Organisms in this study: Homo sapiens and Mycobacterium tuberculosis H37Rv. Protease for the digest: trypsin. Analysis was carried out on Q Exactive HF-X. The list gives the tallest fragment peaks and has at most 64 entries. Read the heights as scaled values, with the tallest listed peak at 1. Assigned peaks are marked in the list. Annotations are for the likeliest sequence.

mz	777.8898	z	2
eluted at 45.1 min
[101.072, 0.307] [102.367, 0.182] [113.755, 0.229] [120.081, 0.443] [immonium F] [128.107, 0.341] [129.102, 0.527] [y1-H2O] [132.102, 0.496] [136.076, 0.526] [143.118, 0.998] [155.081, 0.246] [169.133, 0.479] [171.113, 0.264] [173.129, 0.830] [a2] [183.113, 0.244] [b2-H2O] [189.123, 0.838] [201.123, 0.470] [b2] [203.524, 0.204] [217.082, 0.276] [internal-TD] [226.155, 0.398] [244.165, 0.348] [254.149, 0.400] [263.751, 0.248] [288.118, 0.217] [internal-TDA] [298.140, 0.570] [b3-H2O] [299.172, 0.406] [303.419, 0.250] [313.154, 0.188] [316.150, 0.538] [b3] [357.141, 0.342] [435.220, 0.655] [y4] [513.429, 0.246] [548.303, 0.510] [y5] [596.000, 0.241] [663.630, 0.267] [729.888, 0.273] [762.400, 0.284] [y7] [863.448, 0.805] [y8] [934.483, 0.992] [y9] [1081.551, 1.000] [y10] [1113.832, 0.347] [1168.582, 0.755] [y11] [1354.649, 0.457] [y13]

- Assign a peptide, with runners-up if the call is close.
  VTDASFATDVLSSNK
P(correct): 99%

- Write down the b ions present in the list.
  b2 and b3.

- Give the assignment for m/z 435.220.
  At m/z 435.220: y4, corresponding to the last 4 residues (SSNK), charge 1+.

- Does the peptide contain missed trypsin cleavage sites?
  No site was missed.